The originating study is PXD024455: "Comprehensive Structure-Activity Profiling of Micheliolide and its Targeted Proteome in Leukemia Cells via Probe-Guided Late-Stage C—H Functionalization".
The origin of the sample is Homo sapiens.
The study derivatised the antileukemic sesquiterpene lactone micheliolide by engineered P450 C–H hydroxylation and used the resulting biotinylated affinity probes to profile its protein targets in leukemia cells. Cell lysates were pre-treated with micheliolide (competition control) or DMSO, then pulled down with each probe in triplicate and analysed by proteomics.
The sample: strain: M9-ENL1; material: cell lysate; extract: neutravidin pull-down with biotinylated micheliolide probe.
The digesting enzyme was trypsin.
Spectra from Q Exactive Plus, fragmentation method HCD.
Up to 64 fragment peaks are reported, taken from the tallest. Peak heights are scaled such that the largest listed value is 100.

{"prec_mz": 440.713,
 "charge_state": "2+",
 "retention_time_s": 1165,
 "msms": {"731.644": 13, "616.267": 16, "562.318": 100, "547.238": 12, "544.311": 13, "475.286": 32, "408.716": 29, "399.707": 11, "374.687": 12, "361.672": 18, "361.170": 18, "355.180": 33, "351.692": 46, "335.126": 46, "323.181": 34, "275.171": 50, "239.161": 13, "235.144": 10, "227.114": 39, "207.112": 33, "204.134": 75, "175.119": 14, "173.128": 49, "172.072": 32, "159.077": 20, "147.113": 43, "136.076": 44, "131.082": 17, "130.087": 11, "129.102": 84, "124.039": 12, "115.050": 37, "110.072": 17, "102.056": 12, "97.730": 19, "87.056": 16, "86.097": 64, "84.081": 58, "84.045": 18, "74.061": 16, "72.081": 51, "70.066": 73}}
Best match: GGGM(ox)SSLAGK (0.99)
Modified residues: oxidation on M4 | Calculated monoisotopic mass: 879.4120 Da | Share of listed intensity explained: 53% | Protein's organism: Homo sapiens | Neutral mass: 879.411 Da
Identified fragments:
y1: 147.113
y2: 204.134
y3: 275.171
y5: 475.286
y6: 562.318
y7^2: 355.180
b2: 115.050
b3: 172.072
y1-H2O: 129.102
y1-NH3: 130.087
y6-H2O: 544.311
y7-CH4SO^2: 323.181
y8-H2O^2: 374.687
a2: 87.056
precursor-CH4SO^2: 408.716
imm. K-NH3: 84.081
imm. L/I: 86.097